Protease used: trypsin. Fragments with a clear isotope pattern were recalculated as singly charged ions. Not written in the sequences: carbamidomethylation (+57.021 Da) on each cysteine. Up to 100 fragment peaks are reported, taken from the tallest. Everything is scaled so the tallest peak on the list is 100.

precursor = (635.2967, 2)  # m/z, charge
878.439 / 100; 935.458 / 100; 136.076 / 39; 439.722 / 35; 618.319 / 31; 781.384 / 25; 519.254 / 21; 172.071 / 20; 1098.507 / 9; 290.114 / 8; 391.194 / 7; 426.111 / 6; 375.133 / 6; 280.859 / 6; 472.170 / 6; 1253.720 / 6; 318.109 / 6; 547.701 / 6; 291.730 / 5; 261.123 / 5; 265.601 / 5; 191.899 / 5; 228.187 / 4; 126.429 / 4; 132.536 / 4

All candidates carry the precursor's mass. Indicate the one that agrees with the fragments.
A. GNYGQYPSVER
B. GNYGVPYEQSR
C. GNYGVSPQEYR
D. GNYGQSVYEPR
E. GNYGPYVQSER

E
Number of matched b and y ions: 5 for A, 6 for B, 5 for C, 5 for D and 9 for E.

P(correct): 99%
Explained peaks: 136.076: imm. Y, 172.071: b2, 261.123: internal PY, 318.109: b3-17, 375.133: b4-17, 391.194: y3, 439.722: y7^2+, 519.254: y4, 618.319: y5, 781.384: y6, 878.439: y7, 935.458: y8, 1098.507: y9